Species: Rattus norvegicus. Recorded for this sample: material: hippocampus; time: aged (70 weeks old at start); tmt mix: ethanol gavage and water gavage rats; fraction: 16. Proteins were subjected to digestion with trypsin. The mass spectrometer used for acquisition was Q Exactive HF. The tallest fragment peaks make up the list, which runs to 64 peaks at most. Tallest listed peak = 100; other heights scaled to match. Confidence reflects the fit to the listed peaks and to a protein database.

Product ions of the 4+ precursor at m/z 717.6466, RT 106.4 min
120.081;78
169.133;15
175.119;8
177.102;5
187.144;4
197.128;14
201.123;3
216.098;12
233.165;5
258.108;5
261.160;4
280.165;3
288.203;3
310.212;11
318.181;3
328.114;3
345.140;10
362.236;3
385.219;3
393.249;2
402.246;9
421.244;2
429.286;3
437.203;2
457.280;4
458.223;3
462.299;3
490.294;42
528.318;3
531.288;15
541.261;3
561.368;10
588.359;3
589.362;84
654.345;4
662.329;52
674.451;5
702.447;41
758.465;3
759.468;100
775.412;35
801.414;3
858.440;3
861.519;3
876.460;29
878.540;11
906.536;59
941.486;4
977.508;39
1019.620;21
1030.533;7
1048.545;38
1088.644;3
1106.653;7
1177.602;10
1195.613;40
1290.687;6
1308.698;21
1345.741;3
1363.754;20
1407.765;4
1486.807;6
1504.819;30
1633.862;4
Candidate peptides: {"(+304.21)-GQVIGFISQEPVLFATTIMENIR": "99%"}
Modified residues: a TMTpro tag on the N-terminus | Chemical formula: C124[13C]7H212N30[15N]2O37S | Calculated mass: 2866.5587 Da | Precursor error: -0.5 ppm | Intensity explained: 95% | Bonds covered: 22 of 22 | Organism: Rattus norvegicus | Measured neutral mass: 2866.557 Da | Order not fixed by the main ion series: none
Annotation:
120.081;78 imm(F)
169.133;15 int. PV-CO
175.119;8 y1
177.102;5 unknown
187.144;4 unknown
197.128;14 int. PV
201.123;3 int. IS
216.098;12 int. SQ
233.165;5 int. FI-CO
258.108;5 int. QE
261.160;4 int. FI
280.165;3 unknown
288.203;3 y2
310.212;11 int. PVL
318.181;3 int. IGF
328.114;3 unknown
345.140;10 int. SQE
362.236;3 b1
385.219;3 y3-NH3
393.249;2 unknown
402.246;9 y3
421.244;2 unknown
429.286;3 unknown
437.203;2 unknown
457.280;4 int. PVLF
458.223;3 int. ISQE
462.299;3 a2
490.294;42 b2
528.318;3 int. PVLFA
531.288;15 y4
541.261;3 unknown
561.368;10 a3
588.359;3 unknown
589.362;84 b3
654.345;4 unknown
662.329;52 y5
674.451;5 a4
702.447;41 b4
758.465;3 unknown
759.468;100 b5
775.412;35 y6
801.414;3 unknown
858.440;3 unknown
861.519;3 unknown
876.460;29 y7
878.540;11 a6
906.536;59 b6
941.486;4 unknown
977.508;39 y8
1019.620;21 b7
1030.533;7 y9-H2O
1048.545;38 y9
1088.644;3 b8-H2O
1106.653;7 b8
1177.602;10 y10-H2O
1195.613;40 y10
1290.687;6 y11-H2O
1308.698;21 y11
1345.741;3 b10-H2O
1363.754;20 b10
1407.765;4 y12
1486.807;6 y13-H2O
1504.819;30 y13
1633.862;4 y14